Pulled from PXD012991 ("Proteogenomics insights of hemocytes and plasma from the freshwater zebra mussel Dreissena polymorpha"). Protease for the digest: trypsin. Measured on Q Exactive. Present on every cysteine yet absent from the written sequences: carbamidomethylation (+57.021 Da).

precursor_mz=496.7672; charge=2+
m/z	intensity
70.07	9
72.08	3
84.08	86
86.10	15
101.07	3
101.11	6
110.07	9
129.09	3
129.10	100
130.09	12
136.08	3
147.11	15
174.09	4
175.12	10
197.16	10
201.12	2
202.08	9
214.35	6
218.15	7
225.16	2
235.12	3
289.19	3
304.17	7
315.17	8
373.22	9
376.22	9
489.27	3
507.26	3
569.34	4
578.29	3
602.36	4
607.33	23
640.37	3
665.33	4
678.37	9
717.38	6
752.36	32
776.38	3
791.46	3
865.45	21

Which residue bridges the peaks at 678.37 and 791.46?
Delta = 113.09; match: leucine or isoleucine (L/I) (residue mass 113.08).

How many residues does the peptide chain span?
It contains 9 residues.

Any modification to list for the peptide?
No, none.

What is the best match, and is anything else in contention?
NSLAPHPTR
How sure: firm

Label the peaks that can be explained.
  70.07 immonium P
  86.10 immonium L/I
  110.07 immonium H
  174.09 a2
  175.12 y1
  202.08 b2
  304.17 y5^2+
  315.17 b3
  373.22 y3
  607.33 y5
  678.37 y6
  791.46 y7
Probably co-isolated: KLSSAMSAAK, 2+, precursor 497.27. Ions: y1 147.11, y2 218.15, y3 289.19, y4 376.22, y5 507.26, y6 578.29, y7 665.33, y8 752.36, y9 865.45